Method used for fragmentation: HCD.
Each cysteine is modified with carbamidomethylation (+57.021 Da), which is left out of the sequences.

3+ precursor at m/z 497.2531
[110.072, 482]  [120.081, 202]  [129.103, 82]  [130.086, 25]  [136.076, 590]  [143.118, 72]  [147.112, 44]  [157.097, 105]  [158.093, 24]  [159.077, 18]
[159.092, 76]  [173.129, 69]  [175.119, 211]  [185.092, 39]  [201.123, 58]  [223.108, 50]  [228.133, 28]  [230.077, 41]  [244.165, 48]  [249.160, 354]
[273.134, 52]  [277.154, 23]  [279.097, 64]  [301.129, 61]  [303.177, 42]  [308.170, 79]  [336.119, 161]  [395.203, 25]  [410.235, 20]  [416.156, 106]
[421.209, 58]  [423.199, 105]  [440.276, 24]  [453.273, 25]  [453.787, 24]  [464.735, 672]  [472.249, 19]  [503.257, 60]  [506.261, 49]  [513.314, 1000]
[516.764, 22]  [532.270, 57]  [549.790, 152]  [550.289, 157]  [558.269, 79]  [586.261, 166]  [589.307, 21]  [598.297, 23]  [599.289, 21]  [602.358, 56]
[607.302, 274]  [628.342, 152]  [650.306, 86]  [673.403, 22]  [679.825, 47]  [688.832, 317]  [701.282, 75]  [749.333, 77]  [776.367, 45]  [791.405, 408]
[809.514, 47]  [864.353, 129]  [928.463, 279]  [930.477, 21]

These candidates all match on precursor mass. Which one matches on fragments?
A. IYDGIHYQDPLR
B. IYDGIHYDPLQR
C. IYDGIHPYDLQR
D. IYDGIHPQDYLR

The answer is B. For the b and y ions, the match counts are 9 for A, 11 for B, 9 for C and 8 for D.

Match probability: 0.99
Annotated peaks: 110.07 -> immonium H, 136.08 -> immonium Y, 158.09 -> y1-NH3+, 175.12 -> y1+, 249.16 -> a2+, 273.13 -> int. HY-CO, 277.15 -> b2+, 279.10 -> int. YD, 301.13 -> int. HY, 303.18 -> y2+, 308.17 -> int. GIH, 336.12 -> int. YDG, 416.16 -> int. HYD, 423.20 -> int. DGIH, 464.74 -> y7++, 513.31 -> y4+, 549.79 -> y9++, 550.29 -> y9++ M+1, 598.30 -> y10-H2O++, 607.30 -> y10++, 628.34 -> y5+, 679.83 -> y11-H2O++, 688.83 -> y11++, 791.41 -> y6+, 928.46 -> y7+